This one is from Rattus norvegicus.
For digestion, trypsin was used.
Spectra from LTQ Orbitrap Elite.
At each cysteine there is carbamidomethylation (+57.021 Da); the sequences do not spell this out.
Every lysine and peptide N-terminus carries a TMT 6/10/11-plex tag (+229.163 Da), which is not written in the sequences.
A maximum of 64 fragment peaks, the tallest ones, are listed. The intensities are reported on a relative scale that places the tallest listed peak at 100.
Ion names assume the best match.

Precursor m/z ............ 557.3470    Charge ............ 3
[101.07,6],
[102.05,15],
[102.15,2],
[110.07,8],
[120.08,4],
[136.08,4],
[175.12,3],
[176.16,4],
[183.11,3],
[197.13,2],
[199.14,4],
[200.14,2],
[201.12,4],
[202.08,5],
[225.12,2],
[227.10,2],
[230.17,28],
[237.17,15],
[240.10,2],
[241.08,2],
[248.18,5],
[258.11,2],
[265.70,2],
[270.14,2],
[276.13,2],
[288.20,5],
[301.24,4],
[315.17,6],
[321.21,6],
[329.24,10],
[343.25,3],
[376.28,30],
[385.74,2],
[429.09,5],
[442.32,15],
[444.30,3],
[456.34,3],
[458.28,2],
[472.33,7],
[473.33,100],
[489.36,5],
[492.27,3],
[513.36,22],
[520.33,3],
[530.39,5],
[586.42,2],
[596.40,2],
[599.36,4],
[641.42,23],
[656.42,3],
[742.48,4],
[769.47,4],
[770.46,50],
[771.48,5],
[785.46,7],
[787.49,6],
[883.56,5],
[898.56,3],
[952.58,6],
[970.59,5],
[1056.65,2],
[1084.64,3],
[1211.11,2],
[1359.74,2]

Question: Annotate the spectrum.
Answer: {"Q immonium": 101.07, "E immonium": 102.05, "internal LS-18": 183.11, "internal LS": 201.12, "internal SN": 202.08, "tag ion": 230.17, "y2^2+": 237.17, "internal QE-18": 240.10, "internal QE": 258.11, "a1": 301.24, "internal LSN": 315.17, "b1": 329.24, "y1": 376.28, "y5-17^2+": 385.74, "b2": 442.32, "y2": 473.33, "b3": 513.36, "y3": 586.42, "b4": 641.42, "b5": 770.46, "y5": 787.49}

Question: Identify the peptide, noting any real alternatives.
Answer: VIAQELSNLPK
Assignment confidence: very strong, 99%

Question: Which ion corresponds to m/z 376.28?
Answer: The signal at m/z 376.28 is annotated y1: the last residue (K), charge 1+.

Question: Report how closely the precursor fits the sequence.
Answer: Since the calculated m/z is 557.3466, the error works out to +0.7 ppm.

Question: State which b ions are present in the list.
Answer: b1, b2, b3, b4 and b5.

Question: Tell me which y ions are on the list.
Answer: y1, y2, y3 and y5.